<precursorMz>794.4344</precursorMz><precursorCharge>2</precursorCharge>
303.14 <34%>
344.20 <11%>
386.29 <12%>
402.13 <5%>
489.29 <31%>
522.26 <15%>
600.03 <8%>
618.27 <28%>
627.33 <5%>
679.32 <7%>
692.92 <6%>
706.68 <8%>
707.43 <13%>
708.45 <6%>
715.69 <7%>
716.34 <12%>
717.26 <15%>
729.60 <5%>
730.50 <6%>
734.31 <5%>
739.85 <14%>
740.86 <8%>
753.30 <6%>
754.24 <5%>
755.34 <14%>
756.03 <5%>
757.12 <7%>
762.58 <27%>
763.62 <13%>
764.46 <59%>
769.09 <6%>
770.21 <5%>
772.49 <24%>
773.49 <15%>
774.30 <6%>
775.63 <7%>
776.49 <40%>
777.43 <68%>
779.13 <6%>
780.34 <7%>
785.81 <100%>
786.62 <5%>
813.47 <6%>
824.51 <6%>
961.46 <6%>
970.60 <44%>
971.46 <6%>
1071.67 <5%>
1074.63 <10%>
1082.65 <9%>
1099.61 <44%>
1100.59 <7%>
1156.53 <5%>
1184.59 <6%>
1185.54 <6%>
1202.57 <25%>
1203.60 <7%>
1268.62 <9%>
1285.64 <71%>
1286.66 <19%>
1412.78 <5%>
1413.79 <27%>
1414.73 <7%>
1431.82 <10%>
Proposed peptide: (+229.16)-RQITIEEGEQR (0.99)
Chemical formula: C63[13C]4H115N20[15N]O23 | Calculated monoisotopic mass: 1586.8579 Da | Cleavages seen: 8 of 10 | Protein: Ras-related protein Rab-6B (Rab6b, P61294) | Precursor neutral mass: 1586.854 Da
Interpreted peaks: 303.14 [y2], 489.29 [y4], 618.27 [y5], 961.46 [y8], 1074.63 [y9], 1202.57 [y10], 386.29 [b1], 627.33 [b3], 970.60 [b6], 1099.61 [b7], 1156.53 [b8], 1285.64 [b9], 1413.79 [b10], 707.43 [b10²⁺], 1184.59 [y10-H2O], 824.51 [b5-NH3], 1082.65 [b7-NH3], 1268.62 [b9-NH3], 813.47 [a5], 1071.67 [a7], 785.81 [precursor-H2O²⁺], 971.46 [b6 isotope], 1100.59 [b7 isotope], 1203.60 [y10 isotope], 1286.66 [b9 isotope], 1414.73 [b10 isotope]

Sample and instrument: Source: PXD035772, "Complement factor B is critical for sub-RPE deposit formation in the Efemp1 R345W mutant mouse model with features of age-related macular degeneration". Origin (species): Mus musculus. Whole eyes minus lens; reduction, alkylation, ethanol-chloroform precipitation, trypsin digestion, TMT11 labelling, pooled, high-pH reversed-phase fractionation into 12 fractions, SPS-MS3 on Orbitrap Fusion Lumos. The proteins were cleaved with trypsin. MS2 spectra: CID, acquired on Orbitrap Fusion Lumos. Low-resolution MS/MS; allow 0.5 m/z on fragment masses.